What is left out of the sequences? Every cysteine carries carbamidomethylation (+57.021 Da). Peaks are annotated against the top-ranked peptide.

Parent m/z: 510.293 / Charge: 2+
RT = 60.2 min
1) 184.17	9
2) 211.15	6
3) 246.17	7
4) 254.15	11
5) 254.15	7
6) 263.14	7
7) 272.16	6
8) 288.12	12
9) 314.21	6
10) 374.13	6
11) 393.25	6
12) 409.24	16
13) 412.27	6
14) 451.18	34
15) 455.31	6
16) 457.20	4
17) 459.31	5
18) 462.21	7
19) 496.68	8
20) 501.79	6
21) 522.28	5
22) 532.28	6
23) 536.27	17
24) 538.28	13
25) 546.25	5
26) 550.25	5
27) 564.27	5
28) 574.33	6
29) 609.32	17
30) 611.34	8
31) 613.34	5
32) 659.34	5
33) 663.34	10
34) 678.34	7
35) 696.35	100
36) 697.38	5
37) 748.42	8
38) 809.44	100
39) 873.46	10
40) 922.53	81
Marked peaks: 409.24 -> y3, 538.28 -> y4, 609.32 -> y5, 696.35 -> y6, 809.44 -> y7, 922.53 -> y8, 211.15 -> b2, 611.34 -> b6, 873.46 -> b8, 678.34 -> y6-H2O, 393.25 -> b4-H2O, 254.15 -> int ISA-H2O, 263.14 -> int YV, 272.16 -> int ISA, 288.12 -> int SAE, 451.18 -> int SAEY
Best match: PLISAEYVK
Match probability: 0.99
Other contenders: none found
Modifications: none
Chemical formula: C48H78N10O14
Monoisotopic mass: 1018.5699 Da
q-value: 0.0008
Protein: Hypothetical lipoprotein (Fjoh_1697, A5FJ97)
Protein positions: 132-140
Cleavage: one end was not made by the enzyme
Residues the ladder does not order: Y7-V8

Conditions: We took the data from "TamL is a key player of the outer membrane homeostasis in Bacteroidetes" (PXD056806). The sample comes from Flavobacterium johnsoniae. Recorded for this sample: medium: CYE medium. Protein cleavage by trypsin. Acquired on timsTOF Pro.